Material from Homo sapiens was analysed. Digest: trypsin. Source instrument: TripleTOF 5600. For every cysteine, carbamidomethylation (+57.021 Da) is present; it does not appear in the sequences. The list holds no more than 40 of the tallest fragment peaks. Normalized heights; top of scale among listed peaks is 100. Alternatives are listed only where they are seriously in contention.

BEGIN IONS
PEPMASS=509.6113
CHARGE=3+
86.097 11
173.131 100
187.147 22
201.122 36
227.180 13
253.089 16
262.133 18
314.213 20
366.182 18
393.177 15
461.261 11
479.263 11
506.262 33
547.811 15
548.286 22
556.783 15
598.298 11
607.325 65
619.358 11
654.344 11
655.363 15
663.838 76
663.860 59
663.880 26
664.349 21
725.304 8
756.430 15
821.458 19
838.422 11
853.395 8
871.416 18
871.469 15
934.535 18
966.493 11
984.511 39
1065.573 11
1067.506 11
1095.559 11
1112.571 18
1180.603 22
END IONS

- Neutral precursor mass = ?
  It comes to 1525.812 Da, via (m/z − 1.00728) × 3.

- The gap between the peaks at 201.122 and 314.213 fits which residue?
  The difference is 113.091, which corresponds to leucine or isoleucine (L/I), residue mass 113.084.

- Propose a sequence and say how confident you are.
  #1 SILTQIDHILMDK: secure

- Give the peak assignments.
  - 393.177: y3
- 506.262: y4
- 619.358: y5
- 984.511: y8
- 1112.571: y9
- 556.783: y9^2
- 607.325: y10^2
- 663.860: y11^2
- 201.122: b2
- 314.213: b3
- 966.493: y8-H2O
- 1095.559: y9-NH3
- 548.286: y9-NH3^2
- 173.131: a2
- 86.097: imm. L/I

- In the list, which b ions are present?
  b2 and b3.

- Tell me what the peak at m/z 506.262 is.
  m/z 506.262 = y4; the last 4 residues (LMDK), charge 1+.